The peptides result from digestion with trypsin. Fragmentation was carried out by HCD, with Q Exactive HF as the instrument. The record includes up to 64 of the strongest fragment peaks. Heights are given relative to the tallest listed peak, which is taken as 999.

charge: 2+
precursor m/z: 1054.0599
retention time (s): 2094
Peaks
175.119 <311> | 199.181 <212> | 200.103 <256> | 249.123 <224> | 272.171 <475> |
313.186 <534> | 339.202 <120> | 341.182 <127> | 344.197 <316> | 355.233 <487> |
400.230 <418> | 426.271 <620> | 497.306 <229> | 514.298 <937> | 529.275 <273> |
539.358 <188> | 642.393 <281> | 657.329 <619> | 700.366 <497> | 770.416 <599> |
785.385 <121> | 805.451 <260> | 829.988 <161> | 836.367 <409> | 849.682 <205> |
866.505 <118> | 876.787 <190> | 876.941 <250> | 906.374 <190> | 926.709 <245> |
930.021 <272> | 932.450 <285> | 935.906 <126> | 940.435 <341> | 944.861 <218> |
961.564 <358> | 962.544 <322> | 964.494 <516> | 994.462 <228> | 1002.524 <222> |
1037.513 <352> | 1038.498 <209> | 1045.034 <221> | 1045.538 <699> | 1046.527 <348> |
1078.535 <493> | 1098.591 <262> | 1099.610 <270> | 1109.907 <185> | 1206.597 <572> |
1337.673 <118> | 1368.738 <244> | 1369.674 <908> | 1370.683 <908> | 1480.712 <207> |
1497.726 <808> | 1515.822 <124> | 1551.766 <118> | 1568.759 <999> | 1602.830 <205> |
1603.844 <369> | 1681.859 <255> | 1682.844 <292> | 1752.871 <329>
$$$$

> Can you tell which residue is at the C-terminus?
It is arginine (R).

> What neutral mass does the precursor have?
Using (m/z − 1.00728) × 2, the mass is 2106.105 Da.

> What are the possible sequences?
  LLQALAQYQNH(+57.02)LQEQPR [90%]

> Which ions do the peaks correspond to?
y1 = 175.119; a2 = 199.181; internal QA = 200.103; y2 = 272.171; internal LQA = 313.186; b3 = 355.233; y3 = 400.230; b4 = 426.271; y4 = 529.275; b5 = 539.358; y5 = 657.329; y6 = 770.416; y14(2+) = 876.941; y15-17(2+) = 932.450; y7 = 964.494; precursor-18(2+) = 1045.034; precursor-17(2+) = 1045.538; y8 = 1078.535; y9 = 1206.597; y10 = 1369.674; y10+i = 1370.683; y11-17 = 1480.712; y11 = 1497.726; y12 = 1568.759; y13 = 1681.859; y14 = 1752.871

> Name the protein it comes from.
Myb-binding protein 1A (MYBBP1A, Q9BQG0), residues 162 to 178.

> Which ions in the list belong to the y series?
y1, y2, y3, y4, y5, y6, y7, y8, y9, y10, y11, y12, y13 and y14.